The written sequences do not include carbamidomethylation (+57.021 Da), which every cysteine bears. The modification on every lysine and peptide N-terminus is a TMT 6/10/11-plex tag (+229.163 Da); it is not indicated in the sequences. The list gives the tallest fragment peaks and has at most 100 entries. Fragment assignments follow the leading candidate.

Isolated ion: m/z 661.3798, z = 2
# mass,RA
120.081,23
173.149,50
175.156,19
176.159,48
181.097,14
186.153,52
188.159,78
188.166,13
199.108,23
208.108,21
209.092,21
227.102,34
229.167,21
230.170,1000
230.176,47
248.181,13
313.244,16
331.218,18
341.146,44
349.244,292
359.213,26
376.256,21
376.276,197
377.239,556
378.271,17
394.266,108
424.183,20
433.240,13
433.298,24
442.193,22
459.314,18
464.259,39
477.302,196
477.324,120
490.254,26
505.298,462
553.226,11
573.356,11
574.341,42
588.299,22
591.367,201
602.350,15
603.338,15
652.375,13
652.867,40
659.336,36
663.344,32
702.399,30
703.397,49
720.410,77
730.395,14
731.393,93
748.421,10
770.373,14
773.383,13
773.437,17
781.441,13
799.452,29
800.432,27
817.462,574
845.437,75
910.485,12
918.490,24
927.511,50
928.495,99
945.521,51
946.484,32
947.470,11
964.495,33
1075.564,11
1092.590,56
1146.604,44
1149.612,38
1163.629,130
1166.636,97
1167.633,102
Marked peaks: y1 +K = 376.276, y2 +T = 477.324, y3 +N = 591.367, y4 +E = 720.410, y5 +P = 817.462, y6 +Q = 945.521, b1 +F = 377.239, b2 +Q = 505.298, b3 +P = 602.350, b4 +E = 731.393, b5 +N = 845.437, b6 +T = 946.484, y2-H2O = 459.314, y3-H2O = 573.356, y3-NH3 = 574.341, y4-H2O = 702.399, y5-H2O = 799.452, y5-NH3 = 800.432, y6-H2O = 927.511, y6-NH3 = 928.495, y6-H2O++ = 464.259, a1 = 349.244, a2 = 477.302, a4 = 703.397, a6 = 918.490, prec-H2O++ = 652.375, prec-NH3++ = 652.867, internal PE-CO = 199.108, internal PE-H2O = 209.092, internal PE = 227.102, internal PEN = 341.146, internal PENT = 442.193, imm. F = 120.081, whole tag = 230.170
Match: FQPENTK, probability 0.99
Molecular formula: C54[13C]8H98N12[15N]2O17
Calculated mass: 1320.7443 Da
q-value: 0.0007
Protein match: Glia-derived nexin (Serpine2, P07092)
Residues: 197-203
Species: Rattus norvegicus
Order not fixed by the main ion series: none

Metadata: Biological source: Rattus norvegicus. Experimental condition: material: whole brain. Digest: trypsin. Instrument: Orbitrap Fusion; fragmentation: HCD.